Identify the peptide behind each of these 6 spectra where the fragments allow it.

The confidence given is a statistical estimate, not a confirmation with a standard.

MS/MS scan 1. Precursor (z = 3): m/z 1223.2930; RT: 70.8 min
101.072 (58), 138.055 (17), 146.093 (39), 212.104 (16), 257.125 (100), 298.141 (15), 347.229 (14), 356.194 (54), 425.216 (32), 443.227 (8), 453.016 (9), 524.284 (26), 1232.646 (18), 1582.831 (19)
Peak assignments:
101.07	a1
257.13	b2
298.14	int. AEP
347.23	y3
356.19	b3
425.22	b4-H2O
443.23	b4
524.28	b5-H2O
1232.65	y23(2+)
1582.83	y15
Leading candidate: (+57.02)-AQVSVFEEGAEPEAMLQVLGPKPTLPEATEDTVK (low, 40%)
Neutral mass: 3666.857 Da

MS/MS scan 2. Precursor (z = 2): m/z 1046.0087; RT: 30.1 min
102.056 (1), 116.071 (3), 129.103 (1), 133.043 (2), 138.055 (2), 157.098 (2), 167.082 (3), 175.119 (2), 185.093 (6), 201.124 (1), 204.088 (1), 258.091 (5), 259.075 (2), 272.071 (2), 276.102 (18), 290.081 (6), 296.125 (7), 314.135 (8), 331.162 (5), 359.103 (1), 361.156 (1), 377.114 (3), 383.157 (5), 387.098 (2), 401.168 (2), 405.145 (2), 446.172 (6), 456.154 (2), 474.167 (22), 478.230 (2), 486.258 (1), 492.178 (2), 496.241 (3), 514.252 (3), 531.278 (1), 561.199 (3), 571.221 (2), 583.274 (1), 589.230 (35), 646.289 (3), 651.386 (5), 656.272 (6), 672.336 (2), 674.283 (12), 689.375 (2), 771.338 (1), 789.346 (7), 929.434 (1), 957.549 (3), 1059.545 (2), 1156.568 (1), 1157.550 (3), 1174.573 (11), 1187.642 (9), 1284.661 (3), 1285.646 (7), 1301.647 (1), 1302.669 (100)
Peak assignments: nothing assigned
Leading candidate: unknown
Neutral mass: 2090.003 Da

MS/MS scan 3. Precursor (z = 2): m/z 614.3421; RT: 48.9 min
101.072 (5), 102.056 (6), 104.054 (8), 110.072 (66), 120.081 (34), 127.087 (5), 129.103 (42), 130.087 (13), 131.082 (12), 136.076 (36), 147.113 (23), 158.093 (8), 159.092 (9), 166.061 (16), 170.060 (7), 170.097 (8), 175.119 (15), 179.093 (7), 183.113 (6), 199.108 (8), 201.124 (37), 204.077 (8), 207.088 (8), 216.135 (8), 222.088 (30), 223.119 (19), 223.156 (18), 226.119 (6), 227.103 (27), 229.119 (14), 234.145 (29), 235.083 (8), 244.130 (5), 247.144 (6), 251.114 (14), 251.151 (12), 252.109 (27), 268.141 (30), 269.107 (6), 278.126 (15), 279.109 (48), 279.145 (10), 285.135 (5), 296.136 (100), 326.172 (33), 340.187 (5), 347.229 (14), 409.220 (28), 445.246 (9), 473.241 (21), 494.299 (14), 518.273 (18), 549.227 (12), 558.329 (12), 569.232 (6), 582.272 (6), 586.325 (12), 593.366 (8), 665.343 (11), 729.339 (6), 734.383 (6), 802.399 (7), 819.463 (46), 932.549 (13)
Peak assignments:
102.06	imm E
110.07	imm H
120.08	imm F
129.10	y1-H2O
130.09	y1-NH3
147.11	y1
183.11	int. LS-H2O
199.11	int. PE-CO
201.12	int. LS
216.14	y2-H2O
227.10	int. PE
229.12	int. EV
234.15	y2
247.14	int. VF
268.14	a2
278.13	b2-H2O
296.14	b2
326.17	int. PEV
340.19	int. IPE
347.23	y3
409.22	b3
473.24	int. PEVF
494.30	y4
586.33	int. PEVFL
593.37	y5
734.38	b6
819.46	y7
932.55	y8
Leading candidate: TH(+57.02)IPEVFLSK (low, 45%); (+57.02)-THIPEVFLSK (very low, 30%)
The peaks do not settle the modification site.
Neutral mass: 1226.670 Da

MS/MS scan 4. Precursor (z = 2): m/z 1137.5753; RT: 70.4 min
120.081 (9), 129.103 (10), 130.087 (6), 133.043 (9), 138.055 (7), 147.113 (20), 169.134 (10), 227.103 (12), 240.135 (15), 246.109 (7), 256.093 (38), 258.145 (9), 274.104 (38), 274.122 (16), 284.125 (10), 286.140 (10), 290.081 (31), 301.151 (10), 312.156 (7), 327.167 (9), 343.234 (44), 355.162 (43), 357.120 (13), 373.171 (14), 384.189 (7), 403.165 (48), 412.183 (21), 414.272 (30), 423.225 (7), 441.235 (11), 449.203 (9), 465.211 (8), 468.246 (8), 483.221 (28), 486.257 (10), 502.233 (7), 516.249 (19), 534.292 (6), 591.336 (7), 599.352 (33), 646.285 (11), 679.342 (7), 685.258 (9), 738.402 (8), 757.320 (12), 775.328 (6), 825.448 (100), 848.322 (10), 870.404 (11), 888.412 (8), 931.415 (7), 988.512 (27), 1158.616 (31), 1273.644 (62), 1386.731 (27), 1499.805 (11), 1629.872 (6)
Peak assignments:
129.10	y1-H2O
130.09	y1-NH3
133.04	imm C(cam)
147.11	y1
227.10	int. PE
240.14	int. GTV-H2O
246.11	a3
256.09	b3-H2O
258.15	int. GTV
274.10	b3
274.12	int. LC(+57.02)
284.13	int. PEG
286.14	int. IN(+0.98)G
290.08	int. C(+57.02)E
343.23	y3
355.16	b4-H2O
373.17	b4
403.17	int. LC(+57.02)E
412.18	int. PEGQ
414.27	y4
449.20	int. N(+0.98)GLY
468.25	b5-H2O
483.22	int. PEGQA
486.26	b5
502.23	int. VLC(+57.02)E
516.25	int. LC(+57.02)EL
599.35	y6
646.29	b6
757.32	b7-H2O
775.33	b7
825.45	y8
870.40	b8-H2O
888.41	b8
988.51	y9
1158.62	y11
1273.64	y12
1386.73	y13
1499.81	y14
Leading candidate: DGTVLC(+57.02)ELIN(+0.98)GLYPEGQAPVK (very high, 99%)
Modified residues: carbamidomethylation on C6 and deamidation on N10
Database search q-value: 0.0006
Neutral mass: 2273.136 Da

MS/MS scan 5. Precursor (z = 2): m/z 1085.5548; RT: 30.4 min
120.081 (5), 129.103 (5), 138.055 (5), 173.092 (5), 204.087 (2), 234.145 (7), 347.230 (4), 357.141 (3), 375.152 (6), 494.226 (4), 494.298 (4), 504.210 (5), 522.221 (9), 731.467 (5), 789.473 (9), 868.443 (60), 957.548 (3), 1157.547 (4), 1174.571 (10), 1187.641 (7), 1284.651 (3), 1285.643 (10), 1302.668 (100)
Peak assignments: nothing assigned
Leading candidate: not identified
Neutral mass: 2169.095 Da

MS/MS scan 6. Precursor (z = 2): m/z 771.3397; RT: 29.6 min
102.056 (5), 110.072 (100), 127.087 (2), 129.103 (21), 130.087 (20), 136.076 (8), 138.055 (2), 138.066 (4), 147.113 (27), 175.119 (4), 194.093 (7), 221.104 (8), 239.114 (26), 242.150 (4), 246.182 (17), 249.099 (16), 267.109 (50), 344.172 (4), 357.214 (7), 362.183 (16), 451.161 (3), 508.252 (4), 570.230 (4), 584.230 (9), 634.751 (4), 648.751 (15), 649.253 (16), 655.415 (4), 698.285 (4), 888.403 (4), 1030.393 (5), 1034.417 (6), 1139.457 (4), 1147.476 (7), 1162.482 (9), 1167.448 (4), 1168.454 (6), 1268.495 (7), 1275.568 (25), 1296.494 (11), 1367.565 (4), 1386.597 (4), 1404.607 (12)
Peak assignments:
102.06	imm E
110.07	imm H
129.10	y1-H2O
130.09	y1-NH3
136.08	imm Y
147.11	y1
239.11	a2
242.15	int. LQ
246.18	y2
249.10	b2-H2O
267.11	b2
357.21	y3-H2O
362.18	b3-H2O
508.25	b4
584.23	b9(2+)
648.75	b10(2+)
649.25	b10(2+)+i
698.29	b11(2+)
1034.42	y8
1139.46	a9
1162.48	y9
1167.45	b9
1168.45	b9+i
1268.50	a10
1275.57	y10
1296.49	b10
1386.60	y11-H2O
1404.61	y11
Leading candidate: HELQANC(+57.02)YEEVK with a sodium ion in place of a proton (+21.982 Da); the site is not settled (high, 90%)
Neutral mass: 1540.665 Da

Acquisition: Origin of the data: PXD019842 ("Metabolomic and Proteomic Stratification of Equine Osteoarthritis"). In terms of species, the sample is from Equus caballus. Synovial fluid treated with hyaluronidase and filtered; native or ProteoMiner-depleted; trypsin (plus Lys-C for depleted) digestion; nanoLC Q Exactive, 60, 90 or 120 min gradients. Proteins were cut into peptides with trypsin. The instrument in this experiment was Q Exactive.